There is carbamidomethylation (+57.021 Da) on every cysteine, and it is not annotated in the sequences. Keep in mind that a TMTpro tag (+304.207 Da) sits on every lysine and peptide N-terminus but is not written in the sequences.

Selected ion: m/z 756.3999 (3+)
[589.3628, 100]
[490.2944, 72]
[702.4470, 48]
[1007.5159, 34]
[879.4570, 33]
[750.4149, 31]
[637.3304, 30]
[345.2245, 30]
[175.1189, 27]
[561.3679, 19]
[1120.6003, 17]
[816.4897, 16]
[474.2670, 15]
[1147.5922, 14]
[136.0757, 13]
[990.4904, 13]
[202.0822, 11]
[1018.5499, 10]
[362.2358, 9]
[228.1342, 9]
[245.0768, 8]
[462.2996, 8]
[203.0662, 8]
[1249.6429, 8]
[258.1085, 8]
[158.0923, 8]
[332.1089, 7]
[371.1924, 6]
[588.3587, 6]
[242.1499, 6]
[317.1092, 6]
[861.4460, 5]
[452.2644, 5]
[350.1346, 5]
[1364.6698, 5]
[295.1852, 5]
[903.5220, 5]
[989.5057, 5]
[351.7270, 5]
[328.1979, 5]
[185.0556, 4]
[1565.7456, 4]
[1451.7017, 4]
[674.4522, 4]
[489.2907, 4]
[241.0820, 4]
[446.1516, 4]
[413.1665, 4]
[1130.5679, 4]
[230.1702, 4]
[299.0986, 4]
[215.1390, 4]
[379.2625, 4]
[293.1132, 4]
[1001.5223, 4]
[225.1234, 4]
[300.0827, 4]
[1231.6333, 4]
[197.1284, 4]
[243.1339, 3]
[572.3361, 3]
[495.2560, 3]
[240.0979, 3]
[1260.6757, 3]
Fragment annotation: 175.12 y1 | 345.22 y3 | 474.27 y4 | 637.33 y5 | 750.41 y6 | 879.46 y7 | 1007.52 y8 | 1120.60 y9 | 1249.64 y10 | 1364.67 y11 | 1451.70 y12 | 1565.75 y13 | 362.24 b1 | 490.29 b2 | 589.36 b3 | 702.45 b4 | 816.49 b5 | 903.52 b6 | 1018.55 b7 | 1147.59 b8 | 1260.68 b9 | 158.09 y1-NH3 | 328.20 y3-NH3 | 861.45 y7-H2O | 989.51 y8-H2O | 990.49 y8-NH3 | 495.26 y8-H2O++ | 1231.63 y10-H2O | 572.34 b3-NH3 | 1001.52 b7-NH3 | 1130.57 b8-NH3 | 462.30 a2 | 561.37 a3 | 674.45 a4 | 185.06 internal SD-H2O | 202.08 internal NS | 203.07 internal SD | 215.14 internal EL-CO | 225.12 internal EL-H2O | 228.13 internal QV | 240.10 internal QE-H2O | 242.15 internal LQ | 243.13 internal EL | 245.08 internal DE | 258.11 internal QE | 293.11 internal YE | 299.10 internal NSD-H2O | 317.11 internal NSD | 332.11 internal SDE | 350.13 internal YEG | 371.19 internal ELQ | 446.15 internal NSDE | 136.08 Y immonium
Rank 1: GQVLNSDELQELYEGLR
Reliability: confident
Competing matches: nothing close
Modifications: only the fixed ones | Chemical formula: C92[13C]7H160N24[15N]2O34 | Theoretical neutral mass: 2266.1766 Da | Matched intensity: 94% | Bond coverage: 15 of 16 | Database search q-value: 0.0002 | From protein: Pyridoxal kinase (PDXK, O00764) | Protein positions: 54-70 | Precursor neutral mass: 2266.178 Da | Residues whose order the peaks leave open: G15-L16

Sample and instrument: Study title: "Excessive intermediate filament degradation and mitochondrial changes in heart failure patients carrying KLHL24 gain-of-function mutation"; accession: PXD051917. Source species: Homo sapiens. Cleaved with trypsin. How were the spectra acquired? On Orbitrap Exploris 480, using HCD.